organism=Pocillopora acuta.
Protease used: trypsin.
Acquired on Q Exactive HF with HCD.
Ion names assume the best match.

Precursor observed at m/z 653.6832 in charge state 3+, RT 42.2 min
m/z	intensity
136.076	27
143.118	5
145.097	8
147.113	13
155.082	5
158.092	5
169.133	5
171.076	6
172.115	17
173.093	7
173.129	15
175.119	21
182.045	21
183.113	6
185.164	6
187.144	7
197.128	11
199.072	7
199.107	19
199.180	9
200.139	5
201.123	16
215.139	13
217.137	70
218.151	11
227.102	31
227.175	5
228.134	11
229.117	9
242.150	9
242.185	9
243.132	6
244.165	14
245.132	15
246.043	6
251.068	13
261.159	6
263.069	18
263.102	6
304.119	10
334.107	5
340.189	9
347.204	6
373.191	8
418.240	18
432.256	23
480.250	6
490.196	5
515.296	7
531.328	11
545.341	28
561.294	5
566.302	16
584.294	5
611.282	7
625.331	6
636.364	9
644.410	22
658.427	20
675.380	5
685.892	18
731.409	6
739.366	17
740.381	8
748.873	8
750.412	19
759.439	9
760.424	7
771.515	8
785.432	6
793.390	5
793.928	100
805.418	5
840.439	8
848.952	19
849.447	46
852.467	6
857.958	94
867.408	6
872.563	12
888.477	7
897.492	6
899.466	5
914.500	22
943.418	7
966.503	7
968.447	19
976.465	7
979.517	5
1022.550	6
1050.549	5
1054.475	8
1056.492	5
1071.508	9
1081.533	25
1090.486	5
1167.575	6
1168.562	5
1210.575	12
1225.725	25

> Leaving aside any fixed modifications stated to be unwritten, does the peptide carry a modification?
None to report.

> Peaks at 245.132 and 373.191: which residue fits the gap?
A difference of 128.059 is observed; it matches glutamine (Q), residue mass 128.059.

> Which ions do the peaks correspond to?
y14^2 = 793.928; y15^2 = 857.958; a2 = 217.137; y15-NH3^2 = 849.447; y6 = 644.410; y16^2 = 914.500; y1 = 175.119; y13^2 = 750.412; y15-H2O^2 = 848.952; y12^2 = 685.892; y4 = 418.240; b2 = 245.132; y5 = 531.328; y11^2 = 636.364; y7 = 759.439; b3 = 373.191; y8 = 888.477; y3 = 347.204; y1-NH3 = 158.092

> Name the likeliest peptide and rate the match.
MLQSEVNRLEDLLAATR
Certainty: almost certain, 99%
Probable co-eluting peptide: DM[Oxidation]AGVLKPNAATLLIGSLR (3+, m/z 652.70): b2 = 263.069; b3 = 334.107; y4 = 432.256; b5 = 490.196; y5 = 545.341; y6 = 658.427; y12 = 1225.725